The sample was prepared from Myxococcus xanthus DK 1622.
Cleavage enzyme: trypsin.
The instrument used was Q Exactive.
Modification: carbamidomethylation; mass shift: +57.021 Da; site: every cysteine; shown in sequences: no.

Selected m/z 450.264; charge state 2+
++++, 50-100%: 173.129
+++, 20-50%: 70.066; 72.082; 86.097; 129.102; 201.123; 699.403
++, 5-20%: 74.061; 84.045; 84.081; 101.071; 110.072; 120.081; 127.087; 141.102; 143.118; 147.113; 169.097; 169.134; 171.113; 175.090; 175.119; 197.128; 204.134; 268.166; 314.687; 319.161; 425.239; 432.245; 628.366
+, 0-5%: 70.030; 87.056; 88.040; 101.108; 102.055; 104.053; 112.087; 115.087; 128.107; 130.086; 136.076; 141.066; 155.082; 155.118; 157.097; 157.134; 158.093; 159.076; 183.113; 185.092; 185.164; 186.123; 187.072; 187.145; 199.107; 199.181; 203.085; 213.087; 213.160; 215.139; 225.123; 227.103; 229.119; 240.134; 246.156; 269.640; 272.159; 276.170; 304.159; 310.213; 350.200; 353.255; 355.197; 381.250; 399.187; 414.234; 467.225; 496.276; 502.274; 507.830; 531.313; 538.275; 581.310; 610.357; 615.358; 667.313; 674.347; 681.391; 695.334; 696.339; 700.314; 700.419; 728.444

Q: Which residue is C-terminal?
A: It is lysine (K).

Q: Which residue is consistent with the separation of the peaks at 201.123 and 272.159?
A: The gap comes to 71.036. The residue that fits is alanine (A), residue mass 71.037.

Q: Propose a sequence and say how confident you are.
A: TVAPVLDGK (0.99)

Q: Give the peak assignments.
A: 147.113 -> y1, 204.134 -> y2, 319.161 -> y3, 432.245 -> y4, 531.313 -> y5, 628.366 -> y6, 314.687 -> y6^2+, 699.403 -> y7, 201.123 -> b2, 272.159 -> b3, 129.102 -> y1-H2O, 130.086 -> y1-NH3, 186.123 -> y2-H2O, 414.234 -> y4-H2O, 610.357 -> y6-H2O, 681.391 -> y7-H2O, 183.113 -> b2-H2O, 74.061 -> a1, 173.129 -> a2, 141.102 -> internal-AP-CO, 143.118 -> internal-VA-CO, 169.097 -> internal-AP, 169.134 -> internal-PV-CO, 171.113 -> internal-VA, 185.164 -> internal-VL-CO, 197.128 -> internal-PV, 213.160 -> internal-VL, 229.119 -> internal-LD, 268.166 -> internal-VAP, 310.213 -> internal-PVL, 381.250 -> internal-APVL, 425.239 -> internal-PVLD, 70.066 -> imm. P, 72.082 -> imm. V, 84.081 -> imm. K-NH3, 86.097 -> imm. L/I, 88.040 -> imm. D, 101.108 -> imm. K